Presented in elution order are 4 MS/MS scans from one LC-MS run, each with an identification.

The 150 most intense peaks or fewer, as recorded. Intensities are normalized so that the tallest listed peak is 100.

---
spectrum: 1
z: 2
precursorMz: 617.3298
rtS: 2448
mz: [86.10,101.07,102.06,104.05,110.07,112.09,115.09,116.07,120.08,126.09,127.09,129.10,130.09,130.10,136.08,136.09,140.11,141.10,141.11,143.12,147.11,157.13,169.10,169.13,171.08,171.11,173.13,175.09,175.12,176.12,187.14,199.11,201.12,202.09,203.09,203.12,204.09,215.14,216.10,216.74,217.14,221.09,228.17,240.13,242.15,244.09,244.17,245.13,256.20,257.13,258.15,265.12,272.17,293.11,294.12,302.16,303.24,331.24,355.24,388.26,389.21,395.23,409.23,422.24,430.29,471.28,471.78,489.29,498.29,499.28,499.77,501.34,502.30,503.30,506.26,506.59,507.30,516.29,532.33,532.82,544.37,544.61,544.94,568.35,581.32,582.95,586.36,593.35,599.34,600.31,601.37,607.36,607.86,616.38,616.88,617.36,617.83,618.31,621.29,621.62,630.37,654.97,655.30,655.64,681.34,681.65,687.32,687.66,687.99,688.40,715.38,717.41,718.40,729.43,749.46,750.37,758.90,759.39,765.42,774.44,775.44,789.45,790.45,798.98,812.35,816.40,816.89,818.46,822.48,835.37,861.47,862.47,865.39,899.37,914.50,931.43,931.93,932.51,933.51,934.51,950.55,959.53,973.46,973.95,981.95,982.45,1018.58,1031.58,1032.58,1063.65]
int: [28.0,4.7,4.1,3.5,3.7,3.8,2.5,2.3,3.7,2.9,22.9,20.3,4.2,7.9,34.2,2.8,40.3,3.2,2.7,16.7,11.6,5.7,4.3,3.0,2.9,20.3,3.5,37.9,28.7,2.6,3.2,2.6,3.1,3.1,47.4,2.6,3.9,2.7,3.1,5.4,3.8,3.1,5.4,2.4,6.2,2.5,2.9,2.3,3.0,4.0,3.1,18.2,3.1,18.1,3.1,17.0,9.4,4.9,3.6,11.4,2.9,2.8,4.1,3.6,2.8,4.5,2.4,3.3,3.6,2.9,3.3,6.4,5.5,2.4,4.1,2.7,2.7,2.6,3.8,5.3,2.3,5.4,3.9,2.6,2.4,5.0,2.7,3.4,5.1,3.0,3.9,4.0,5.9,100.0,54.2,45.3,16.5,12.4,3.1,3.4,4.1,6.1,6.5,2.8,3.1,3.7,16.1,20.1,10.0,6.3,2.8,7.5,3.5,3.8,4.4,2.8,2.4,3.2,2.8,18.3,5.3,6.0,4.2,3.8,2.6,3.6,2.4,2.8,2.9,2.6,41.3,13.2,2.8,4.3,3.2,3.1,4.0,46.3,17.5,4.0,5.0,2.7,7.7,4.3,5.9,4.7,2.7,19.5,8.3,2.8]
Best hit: AMVASGSELGK(+56.03)K [highly likely]
Chemical formula: C52H92N14O18S | Calculated mass: 1232.6435 Da | Backbone bonds with an ion: 9 of 11 | Taxon: Homo sapiens
Labelled peaks: y1 = 147.11 | y2 = 331.24 | y3 = 388.26 | y4 = 501.34 | y6 = 717.41 | y7 = 774.44 | y8 = 861.47 | y9 = 932.51 | y10 = 1031.58 | y10++ = 516.29 | b2 = 203.09 | b3 = 302.16 | y1-H2O = 129.10 | y1-NH3 = 130.09 | y8-H2O++ = 422.24 | y9-H2O = 914.50 | a2 = 175.09 | int(ASG) = 216.10 | int(VAS-H2O) = 240.13 | int(VAS) = 258.15 | int(LGK(+56.03)) = 355.24 | Imm-L/I = 86.10 | Imm-E = 102.06 | Imm-M = 104.05 | b2 isotope = 204.09 | y7 isotope = 775.44 | y9 isotope = 933.51 | y9 2nd isotope = 934.51 | y10 isotope = 1032.58

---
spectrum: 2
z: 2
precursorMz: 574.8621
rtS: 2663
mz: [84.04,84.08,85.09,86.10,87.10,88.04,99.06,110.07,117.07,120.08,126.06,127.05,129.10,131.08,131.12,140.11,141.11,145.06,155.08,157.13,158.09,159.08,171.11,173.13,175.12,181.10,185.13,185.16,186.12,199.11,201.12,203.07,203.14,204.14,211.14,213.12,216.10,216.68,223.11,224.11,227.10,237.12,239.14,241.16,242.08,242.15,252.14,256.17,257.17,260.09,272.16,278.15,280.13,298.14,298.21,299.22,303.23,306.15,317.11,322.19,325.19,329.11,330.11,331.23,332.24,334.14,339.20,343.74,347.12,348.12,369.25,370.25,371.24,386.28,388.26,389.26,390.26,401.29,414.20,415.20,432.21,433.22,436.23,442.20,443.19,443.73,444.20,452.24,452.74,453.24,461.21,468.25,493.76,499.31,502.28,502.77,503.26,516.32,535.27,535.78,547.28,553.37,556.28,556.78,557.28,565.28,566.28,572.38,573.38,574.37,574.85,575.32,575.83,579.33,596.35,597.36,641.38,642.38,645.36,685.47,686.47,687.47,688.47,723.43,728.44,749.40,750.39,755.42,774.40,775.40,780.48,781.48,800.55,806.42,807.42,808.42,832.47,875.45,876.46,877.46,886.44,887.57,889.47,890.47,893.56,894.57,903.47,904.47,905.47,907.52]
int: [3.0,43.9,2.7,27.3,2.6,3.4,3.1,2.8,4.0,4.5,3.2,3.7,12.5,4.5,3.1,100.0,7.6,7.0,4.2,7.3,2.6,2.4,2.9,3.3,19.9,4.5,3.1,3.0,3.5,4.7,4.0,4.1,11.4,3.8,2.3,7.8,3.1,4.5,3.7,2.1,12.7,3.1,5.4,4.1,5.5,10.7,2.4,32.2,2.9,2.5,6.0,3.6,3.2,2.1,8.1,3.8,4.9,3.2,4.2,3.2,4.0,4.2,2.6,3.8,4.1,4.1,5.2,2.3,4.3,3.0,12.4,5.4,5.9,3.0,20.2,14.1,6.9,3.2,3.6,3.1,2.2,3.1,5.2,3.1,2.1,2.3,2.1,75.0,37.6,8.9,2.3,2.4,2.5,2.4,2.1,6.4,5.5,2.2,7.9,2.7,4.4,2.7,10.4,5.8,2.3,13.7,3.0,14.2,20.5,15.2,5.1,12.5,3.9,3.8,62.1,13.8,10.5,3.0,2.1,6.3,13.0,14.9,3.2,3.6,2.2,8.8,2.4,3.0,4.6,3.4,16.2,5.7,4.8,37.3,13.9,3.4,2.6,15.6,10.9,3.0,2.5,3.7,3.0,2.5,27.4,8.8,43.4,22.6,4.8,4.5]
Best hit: AK(+56.03)LK(+56.03)PGAPVR [highly likely]
Chemical formula: C53H93N15O13 | Calculated mass: 1147.7077 Da | Backbone bonds with an ion: 6 of 9 | Taxon: Homo sapiens
Labelled peaks: y1 = 175.12 | y3 = 371.24 | y5 = 499.31 | y6 = 596.35 | y7 = 780.48 | y8 = 893.56 | b2 = 256.17 | b3 = 369.25 | b4 = 553.37 | y1-NH3 = 158.09 | y6-NH3 = 579.33 | b2-NH3 = 239.14 | int(GAPV) = 325.19 | int(K(+56.03)PG) = 339.20 | Imm-L/I = 86.10 | Imm-L/I isotope = 87.10 | b2 isotope = 257.17 | y6 isotope = 597.36 | y7 isotope = 781.48 | y8 isotope = 894.57

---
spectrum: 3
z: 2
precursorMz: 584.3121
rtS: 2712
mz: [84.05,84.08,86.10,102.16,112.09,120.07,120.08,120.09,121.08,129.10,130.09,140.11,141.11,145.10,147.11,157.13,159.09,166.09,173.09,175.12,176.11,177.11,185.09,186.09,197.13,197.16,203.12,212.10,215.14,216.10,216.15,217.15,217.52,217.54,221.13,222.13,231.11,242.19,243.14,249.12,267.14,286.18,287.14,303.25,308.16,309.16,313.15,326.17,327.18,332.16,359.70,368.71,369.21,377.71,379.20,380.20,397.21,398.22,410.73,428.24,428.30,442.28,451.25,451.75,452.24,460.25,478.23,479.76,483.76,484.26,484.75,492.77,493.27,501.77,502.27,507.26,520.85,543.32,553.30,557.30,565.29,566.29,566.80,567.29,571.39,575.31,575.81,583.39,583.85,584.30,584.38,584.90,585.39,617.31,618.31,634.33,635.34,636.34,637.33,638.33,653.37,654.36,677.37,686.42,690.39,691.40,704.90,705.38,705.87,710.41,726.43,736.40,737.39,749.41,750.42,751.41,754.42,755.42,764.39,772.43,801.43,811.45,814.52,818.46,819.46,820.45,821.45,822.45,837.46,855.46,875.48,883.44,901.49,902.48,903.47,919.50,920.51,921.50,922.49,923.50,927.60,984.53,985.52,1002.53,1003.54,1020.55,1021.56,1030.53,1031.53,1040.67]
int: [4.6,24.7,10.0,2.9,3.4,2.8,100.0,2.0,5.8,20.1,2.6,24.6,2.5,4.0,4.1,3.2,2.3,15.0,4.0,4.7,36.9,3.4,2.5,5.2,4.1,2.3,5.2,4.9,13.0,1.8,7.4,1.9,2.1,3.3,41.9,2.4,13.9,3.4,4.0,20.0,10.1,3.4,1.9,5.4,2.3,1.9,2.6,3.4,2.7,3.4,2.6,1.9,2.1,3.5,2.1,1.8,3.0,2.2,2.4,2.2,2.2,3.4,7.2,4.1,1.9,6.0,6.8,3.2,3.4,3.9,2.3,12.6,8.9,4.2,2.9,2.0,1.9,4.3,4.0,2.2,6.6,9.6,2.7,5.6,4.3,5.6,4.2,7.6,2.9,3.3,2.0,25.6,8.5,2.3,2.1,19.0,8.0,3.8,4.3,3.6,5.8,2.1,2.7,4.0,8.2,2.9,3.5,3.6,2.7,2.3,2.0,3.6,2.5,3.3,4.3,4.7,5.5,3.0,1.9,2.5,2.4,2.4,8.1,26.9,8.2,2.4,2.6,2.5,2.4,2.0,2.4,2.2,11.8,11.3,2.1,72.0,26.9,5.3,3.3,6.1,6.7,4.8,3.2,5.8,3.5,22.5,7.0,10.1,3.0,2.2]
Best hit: FTTK(+56.03)RPNTF [highly likely]
Chemical formula: C54H82N14O15 | Calculated mass: 1166.6084 Da | Backbone bonds with an ion: 7 of 8 | Taxon: Homo sapiens | Cleavage: one end was not made by the enzyme
Labelled peaks: y1 = 166.09 | y2 = 267.14 | y4 = 478.23 | y5 = 634.33 | y6 = 818.46 | y7 = 919.50 | y7++ = 460.25 | y8 = 1020.55 | b2 = 249.12 | b5 = 690.39 | b7 = 901.49 | b7++ = 451.25 | b8 = 1002.53 | b8++ = 501.77 | y5-NH3 = 617.31 | y6-NH3 = 801.43 | b2-H2O = 231.11 | b3-H2O = 332.16 | b8-H2O = 984.53 | b8-H2O++ = 492.77 | a2 = 221.13 | p-H2O++ = 575.31 | int(PN) = 212.10 | int(TK(+56.03)) = 286.18 | int(PNT) = 313.15 | int(TTK(+56.03)R) = 543.32 | Imm-R-NH3 = 112.09 | Imm-F = 120.08 | Imm-F isotope = 121.08 | a2 isotope = 222.13 | b7++ isotope = 451.75 | b7++ 2nd isotope = 452.24 | b8-H2O++ isotope = 493.27 | p-H2O++ isotope = 575.81 | y5 isotope = 635.34 | y5 2nd isotope = 636.34 | b5 isotope = 691.40 | y6 isotope = 819.46 | y7 isotope = 920.51 | b8-H2O isotope = 985.52 | y8 isotope = 1021.56

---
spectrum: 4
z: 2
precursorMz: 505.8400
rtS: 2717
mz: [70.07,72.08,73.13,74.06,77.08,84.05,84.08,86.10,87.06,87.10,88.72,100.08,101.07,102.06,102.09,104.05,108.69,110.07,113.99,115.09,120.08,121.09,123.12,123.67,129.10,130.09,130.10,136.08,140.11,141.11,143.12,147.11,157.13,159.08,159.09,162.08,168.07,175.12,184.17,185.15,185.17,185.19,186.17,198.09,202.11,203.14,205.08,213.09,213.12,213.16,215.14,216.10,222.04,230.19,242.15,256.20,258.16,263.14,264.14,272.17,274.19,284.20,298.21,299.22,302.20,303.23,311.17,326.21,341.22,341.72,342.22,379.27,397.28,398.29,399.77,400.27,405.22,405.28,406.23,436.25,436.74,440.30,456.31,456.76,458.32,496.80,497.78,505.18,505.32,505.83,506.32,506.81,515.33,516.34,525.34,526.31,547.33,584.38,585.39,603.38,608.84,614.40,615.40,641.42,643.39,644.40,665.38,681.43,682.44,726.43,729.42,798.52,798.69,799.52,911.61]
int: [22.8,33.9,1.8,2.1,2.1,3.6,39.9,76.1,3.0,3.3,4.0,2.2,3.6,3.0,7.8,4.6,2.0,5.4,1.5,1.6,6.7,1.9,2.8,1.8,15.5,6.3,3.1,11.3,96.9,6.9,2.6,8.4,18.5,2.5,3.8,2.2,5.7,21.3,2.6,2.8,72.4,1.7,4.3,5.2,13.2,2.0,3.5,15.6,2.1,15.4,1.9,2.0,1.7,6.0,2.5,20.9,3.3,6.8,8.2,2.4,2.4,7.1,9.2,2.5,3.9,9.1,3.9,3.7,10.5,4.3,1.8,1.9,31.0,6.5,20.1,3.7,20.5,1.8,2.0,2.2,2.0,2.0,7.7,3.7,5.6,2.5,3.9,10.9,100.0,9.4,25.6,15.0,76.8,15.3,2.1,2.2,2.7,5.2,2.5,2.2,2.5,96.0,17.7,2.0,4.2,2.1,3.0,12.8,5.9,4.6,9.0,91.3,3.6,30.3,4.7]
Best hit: VIK(+56.03)VGK(+56.03)VR [highly likely]
Chemical formula: C47H87N13O11 | Calculated mass: 1009.6648 Da | Backbone bonds with an ion: 7 of 7 | Taxon: Homo sapiens
Labelled peaks: y1 = 175.12 | y2 = 274.19 | y3 = 458.32 | y4 = 515.33 | y5 = 614.40 | y6 = 798.52 | y6++ = 399.77 | y7 = 911.61 | y7++ = 456.31 | b2 = 213.16 | b3 = 397.28 | b3-H2O = 379.27 | a2 = 185.17 | int(GK(+56.03)) = 242.15 | int(K(+56.03)V-CO) = 256.20 | int(K(+56.03)V) = 284.20 | int(IK(+56.03)) = 298.21 | int(K(+56.03)VG) = 341.22 | int(K(+56.03)VGK(+56.03)) = 525.34 | Imm-V = 72.08 | Imm-L/I = 86.10 | Imm-L/I isotope = 87.10 | a2 isotope = 186.17 | int(IK(+56.03)) isotope = 299.22 | int(K(+56.03)VG) isotope = 342.22 | b3 isotope = 398.29 | y6++ isotope = 400.27 | y4 isotope = 516.34 | y5 isotope = 615.40 | y6 isotope = 799.52

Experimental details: Species sampled: Homo sapiens. Conditions of this sample: strain: U2OS; material: cells (histone gel bands from total extract). Enzyme: trypsin. Instrument: Q Exactive HF; fragmentation: HCD.